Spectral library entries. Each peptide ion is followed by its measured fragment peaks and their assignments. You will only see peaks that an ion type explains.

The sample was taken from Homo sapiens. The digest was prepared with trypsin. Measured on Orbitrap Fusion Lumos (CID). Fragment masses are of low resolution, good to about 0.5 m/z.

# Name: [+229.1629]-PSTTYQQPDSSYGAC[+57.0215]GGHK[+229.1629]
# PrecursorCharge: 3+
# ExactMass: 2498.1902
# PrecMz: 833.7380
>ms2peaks
257.2;3.5 y_2++, 376.3;22.6 y_1, 377.2;4.0 y_1 M+1, 394.5;13.8 y_5++, 430.0;8.9 y_6++, 458.5;22.2 y_7++, 513.4;16.5 y_2, 514.3;6.1 y_2 M+1
540.1;16.9 y_8++, 570.4;9.8 y_3, 583.6;10.3 y_9++, 598.4;8.9 b_4-H2O, 616.4;22.9 b_4, 626.8;22.5 y_10++, 627.4;63.0 y_4, 628.4;11.1 y_4 M+1
668.0;6.8 b_10++, 733.2;86.5 y_12++, 761.6;3.4 b_5-H2O, 770.5;5.1 y_5-NH3, 779.5;25.0 b_5, 780.5;14.5 b_5 M+1, 787.5;36.0 y_5, 797.1;5.5 y_13++
858.5;12.0 y_6, 859.5;7.8 y_6 M+1, 907.6;33.1 b_6, 908.6;19.3 b_6 M+1, 915.5;44.2 y_7, 916.5;26.7 y_7 M+1, 1018.6;4.1 b_7-NH3, 1035.6;100.0 b_7
1036.7;83.5 b_7 M+1, 1062.9;25.4 b_18++, 1078.6;16.7 y_8, 1079.6;10.7 y_8 M+1, 1165.6;8.0 y_9, 1166.6;4.7 y_9 M+1, 1247.7;21.3 b_9, 1248.7;18.1 b_9 M+1
1252.7;4.8 y_10, 1253.7;4.2 y_10 M+1, 1334.7;5.8 b_10, 1335.7;5.9 b_10 M+1, 1367.7;3.7 y_11, 1404.7;5.3 b_11-NH3, 1421.7;5.7 b_11, 1422.8;6.4 b_11 M+1
1464.7;17.8 y_12, 1584.8;4.7 b_12
Probability: 0.98

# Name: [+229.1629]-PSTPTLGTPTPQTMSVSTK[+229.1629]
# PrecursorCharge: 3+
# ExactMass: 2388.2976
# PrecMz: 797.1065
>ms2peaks
376.3;26.8 y_1, 441.4;4.1 y_6++, 477.4;30.7 y_2, 492.8;8.1 b_8++, 515.3;7.6 b_3, 546.4;3.4 y_3-H2O, 564.4;100.0 y_3, 565.5;3.0 y_3 M+1
591.9;6.5 b_10++, 595.4;8.8 y_9-H2O++ or b_4-NH3, 604.5;38.6 y_9++, 663.5;14.9 y_4, 694.5;15.4 y_11-H2O++, 703.5;49.6 y_11++, 713.5;8.5 b_5, 714.5;3.9 b_5 M+1
750.6;33.0 y_5, 751.5;2.2 y_5 M+1, 753.9;7.8 y_12++, 755.0;16.4 b_13++, 782.6;9.6 y_13++, 811.6;50.7 b_14-H2O++, 820.5;24.6 b_14++, 826.6;22.9 b_6
855.0;22.4 b_15-H2O++, 864.1;7.0 b_15++, 881.6;7.7 y_6, 883.6;8.5 b_7, 904.6;87.3 b_16-H2O++, 913.5;15.3 b_16++, 938.1;2.5 y_16++, 948.1;21.5 b_17-H2O++
957.1;21.1 b_17++, 964.7;2.1 y_7-H2O, 982.6;9.4 y_7, 984.6;63.6 b_8, 985.7;5.4 b_8 M+1, 998.6;25.9 b_18-H2O++, 1007.7;6.4 b_18++, 1164.8;8.0 b_10-H2O
1182.7;35.4 b_10, 1183.7;2.9 b_10 M+1, 1207.8;13.4 y_9, 1308.8;2.5 y_10, 1405.9;7.7 y_11, 1407.8;2.7 b_12
Probability: 0.99

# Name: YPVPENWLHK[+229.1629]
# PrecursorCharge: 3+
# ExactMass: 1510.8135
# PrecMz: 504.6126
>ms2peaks
233.2;4.5 a_2, 257.2;2.7 y_2++, 261.1;8.7 b_2, 360.2;8.8 b_3, 376.3;4.3 y_1, 385.0;6.0 y_7+++, 418.0;9.1 y_8+++, 450.3;16.1 y_9+++
463.9;2.9 y_5++, 498.7;2.1 precursor-H2O+++, 513.4;5.6 y_2, 568.9;2.0 b_9++, 576.9;100.0 y_7++, 626.5;28.9 y_3, 675.0;10.1 y_9++, 886.4;1.7 b_7
Probability: 0.99